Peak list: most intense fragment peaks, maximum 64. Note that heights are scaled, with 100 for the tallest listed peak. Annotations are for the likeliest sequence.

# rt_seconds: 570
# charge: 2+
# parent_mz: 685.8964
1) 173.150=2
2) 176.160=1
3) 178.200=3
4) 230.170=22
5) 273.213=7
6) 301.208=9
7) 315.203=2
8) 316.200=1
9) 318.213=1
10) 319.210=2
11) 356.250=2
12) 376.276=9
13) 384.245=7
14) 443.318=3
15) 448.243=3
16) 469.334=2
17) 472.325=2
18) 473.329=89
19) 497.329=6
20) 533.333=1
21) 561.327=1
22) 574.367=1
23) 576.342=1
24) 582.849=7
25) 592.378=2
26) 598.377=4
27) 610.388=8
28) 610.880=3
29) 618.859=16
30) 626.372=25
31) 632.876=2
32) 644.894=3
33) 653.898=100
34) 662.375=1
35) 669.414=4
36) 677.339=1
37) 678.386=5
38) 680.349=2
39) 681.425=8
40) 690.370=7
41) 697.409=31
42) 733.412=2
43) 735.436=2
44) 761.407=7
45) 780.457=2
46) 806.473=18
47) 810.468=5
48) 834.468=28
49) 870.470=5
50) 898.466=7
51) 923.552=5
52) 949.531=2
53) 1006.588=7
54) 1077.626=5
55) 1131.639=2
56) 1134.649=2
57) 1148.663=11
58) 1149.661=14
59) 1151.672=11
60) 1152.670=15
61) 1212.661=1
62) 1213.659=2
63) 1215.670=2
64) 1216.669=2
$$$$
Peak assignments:
376.276  y1 +K[+229.1629]
473.329  y2 +P
610.388  y3 +H
681.425  y4 +A
810.468  y5 +E
923.552  y6 +L
301.208  b1 +[+229.1629]-A
448.243  b2 +M[+15.9949]
561.327  b3 +L
690.370  b4 +E
761.407  b5 +A
898.466  b6 +H
592.378  y3-18
1006.588  y7-64
384.245  b2-64
497.329  b3-64
626.372  b4-64
697.409  b5-64
834.468  b6-64
273.213  a1
533.333  a3
662.375  a4
733.412  a5
870.470  a6
653.898  prec-64(2+)
230.170  tag ion
Possible sequences:
#1 [+229.1629]-AM[+15.9949]LEAHPK[+229.1629], probability 0.99
Molecular formula: C55[13C]8H105N13[15N]2O16S
Theoretical neutral mass: 1369.7794 Da
Mass error: -0.8 ppm
Cleavages seen: 7 of 7
From protein: L-gulonolactone oxidase (Gulo, P58710)
Taxon: Mus musculus
Observed mass: 1369.778 Da
Order not shown by the fragments: none

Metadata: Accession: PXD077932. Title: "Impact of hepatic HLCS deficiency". The biological source of the sample is Mus musculus. Recorded for this sample: run type: fraction series; material: liver; genotype: Hlcs floxed; time: 24 h fasted; tmt mix: eGFP-injected control and iCre-injected Hlcs liver knockout; fraction: 1. Digested with trypsin. Measured on Orbitrap Fusion Lumos (HCD).